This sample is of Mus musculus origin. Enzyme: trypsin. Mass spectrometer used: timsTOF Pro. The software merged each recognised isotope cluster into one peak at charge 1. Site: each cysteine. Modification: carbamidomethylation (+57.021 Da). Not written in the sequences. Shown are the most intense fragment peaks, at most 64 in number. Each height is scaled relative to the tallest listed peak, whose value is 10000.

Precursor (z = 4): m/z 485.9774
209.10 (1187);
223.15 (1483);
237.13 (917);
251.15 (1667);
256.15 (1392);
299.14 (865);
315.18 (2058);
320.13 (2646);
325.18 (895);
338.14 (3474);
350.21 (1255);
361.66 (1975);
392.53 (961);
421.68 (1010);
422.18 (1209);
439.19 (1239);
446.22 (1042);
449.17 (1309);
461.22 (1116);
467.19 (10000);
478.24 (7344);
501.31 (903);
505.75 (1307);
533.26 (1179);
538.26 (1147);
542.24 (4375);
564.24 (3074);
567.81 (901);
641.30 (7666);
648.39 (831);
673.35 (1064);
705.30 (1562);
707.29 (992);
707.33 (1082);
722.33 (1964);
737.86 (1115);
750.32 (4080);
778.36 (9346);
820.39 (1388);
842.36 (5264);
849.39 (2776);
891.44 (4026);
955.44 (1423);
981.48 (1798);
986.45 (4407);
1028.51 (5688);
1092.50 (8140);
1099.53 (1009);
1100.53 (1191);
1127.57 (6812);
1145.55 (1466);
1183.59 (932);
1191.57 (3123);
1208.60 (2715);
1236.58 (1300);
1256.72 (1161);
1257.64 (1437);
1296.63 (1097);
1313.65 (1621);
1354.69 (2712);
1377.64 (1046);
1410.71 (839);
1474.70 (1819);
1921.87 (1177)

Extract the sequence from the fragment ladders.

Given a precursor m/z of 485.9774 and a charge of 4+, the neutral mass equals 1939.880 Da.

Starting from water plus a proton (19.018), the y series reads from the C-terminus:
y ion 542.24: +523.22 = an unread stretch
y ion 705.30: +163.06 = Y
y ion 842.36: +137.06 = H
y ion 955.44: +113.08 = L/I
y ion 1092.50: +137.06 = H
y ion 1191.57: +99.07 = V
y ion 1377.64: +186.07 = W
y ion 1474.70: +97.06 = P
Delta (MH+ - last y): 466.19 = an unread stretch

b series, reading in from the N-terminus, initial value a proton (1.007):
b2 209.10: +208.09 = a gap consistent with A + H
b3 338.14: +129.04 = E
b4 467.19: +129.05 = E
b5 564.24: +97.05 = P
b6 750.32: +186.08 = W
b7 849.39: +99.07 = V
b8 986.45: +137.06 = H
b9 1099.53: +113.08 = L/I
b10 1236.58: +137.05 = H

Sequence with mass gaps: [208.09]EEPWVHLHY[523.22]. L stands for leucine or isoleucine, which have the same mass.

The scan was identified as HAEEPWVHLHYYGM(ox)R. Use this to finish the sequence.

- HA: calculated 208.096, observed 208.09
- YGM(ox)R: calculated 523.221, observed 523.22
The whole peptide comes to 1939.879 Da, against 1939.880 measured.

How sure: confident, 99%
Fragment assignments: 209.10 b2, 223.15 internal-HL-CO, 237.13 internal-VH, 251.15 internal-HL, 315.18 y3-CH4SO, 320.13 b3-H2O, 338.14 b3, 350.21 internal-VHL, 421.68 y6(2+), 439.19 a4, 449.17 b4-H2O, 467.19 b4, 478.24 y4-CH4SO, 542.24 y4, 564.24 b5, 641.30 y5-CH4SO, 705.30 y5, 737.86 y11(2+), 750.32 b6, 778.36 y6-CH4SO, 842.36 y6, 849.39 b7, 955.44 y7, 986.45 b8, 1028.51 y8-CH4SO, 1092.50 y8, 1099.53 b9, 1100.53 b9+i, 1127.57 y9-CH4SO, 1191.57 y9, 1208.60 a10, 1236.58 b10, 1313.65 y10-CH4SO, 1377.64 y10, 1474.70 y11